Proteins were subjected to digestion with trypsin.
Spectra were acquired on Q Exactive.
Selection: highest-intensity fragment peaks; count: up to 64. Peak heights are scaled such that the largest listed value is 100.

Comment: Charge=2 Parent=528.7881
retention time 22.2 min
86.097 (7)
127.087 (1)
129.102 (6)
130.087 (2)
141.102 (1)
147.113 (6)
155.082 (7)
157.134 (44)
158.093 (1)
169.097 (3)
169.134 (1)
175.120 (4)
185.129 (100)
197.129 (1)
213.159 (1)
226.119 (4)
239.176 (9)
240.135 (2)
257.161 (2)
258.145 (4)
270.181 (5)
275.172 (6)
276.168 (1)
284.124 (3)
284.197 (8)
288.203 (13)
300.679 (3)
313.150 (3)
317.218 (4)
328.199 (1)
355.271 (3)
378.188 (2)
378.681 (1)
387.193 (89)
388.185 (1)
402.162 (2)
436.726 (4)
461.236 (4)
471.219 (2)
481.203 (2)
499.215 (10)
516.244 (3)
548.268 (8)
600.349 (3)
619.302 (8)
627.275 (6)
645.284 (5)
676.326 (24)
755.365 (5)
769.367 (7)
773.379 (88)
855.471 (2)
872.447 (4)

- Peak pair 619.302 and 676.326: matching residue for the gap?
  A gap of 57.024 fits glycine (G), residue mass 57.021.

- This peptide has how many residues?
  Residue count: 11.

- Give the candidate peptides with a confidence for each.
  1) ALVPGASGEQK, 0.99

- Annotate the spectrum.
  b2 = 185.129; y8 2+ = 387.193; y8 = 773.379; a2 = 157.134; y7 = 676.326; internal-PGASGE = 499.215; y6 = 619.302; y5 = 548.268; b3 = 284.197; imm L/I = 86.097; internal-PG = 155.082; y2 = 275.172; y1 = 147.113; y1-H2O = 129.102; y8-H2O = 755.365; internal-PGA = 226.119; y4 = 461.236; y9 = 872.447; y2-NH3 = 258.145; y9 2+ = 436.726; internal-PGAS = 313.150; y2-H2O = 257.161; y8-H2O 2+ = 378.188; internal-SGEQ = 402.162; y1-NH3 = 130.087; internal-LV = 213.159; internal-PG-CO = 127.087; y8-NH3 2+ = 378.681; internal-VP-CO = 169.134; internal-VP = 197.129

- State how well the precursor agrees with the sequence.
  Calc. m/z 528.7878, error +0.5 ppm.

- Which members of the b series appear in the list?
  b2 and b3.

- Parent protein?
  DUF1416 domain-containing protein (FRAAL0944, Q0RS55), residues 72 to 82.